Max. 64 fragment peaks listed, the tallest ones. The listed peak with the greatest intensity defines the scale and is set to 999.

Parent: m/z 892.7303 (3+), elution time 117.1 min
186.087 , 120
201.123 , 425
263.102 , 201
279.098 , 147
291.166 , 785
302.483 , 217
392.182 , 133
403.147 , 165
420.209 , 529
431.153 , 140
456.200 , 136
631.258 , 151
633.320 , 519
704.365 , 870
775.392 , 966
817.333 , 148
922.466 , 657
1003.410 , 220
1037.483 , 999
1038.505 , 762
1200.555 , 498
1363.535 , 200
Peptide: ISGEEDWWSGTDLYDFAANVEGSK
ID confidence: 0.99
Competing matches: none close
Formula: C119H166N28O43; Calculated mass: 2675.1664 Da; Stretches of unproven order: I1-S2, G3-D6, S9-D12, N19-V20, G22-K24
Assigned peaks: y3 = 291.17, y4 = 420.21, y6 = 633.32, y7 = 704.37, y8 = 775.39, y9 = 922.47, y10 = 1037.48, y11 = 1200.56, b2 = 201.12, b6 = 631.26, b7 = 817.33, b8 = 1003.41, b12 = 1363.54, internal-AN = 186.09, internal-DF = 263.10, internal-YD = 279.10, internal-DLY = 392.18, internal-SGEE = 403.15, internal-EDW = 431.15

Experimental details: Biological source: Microbacterium sp. Sample details: strain: HG3. The protease here was trypsin. MS used: Q Exactive HF.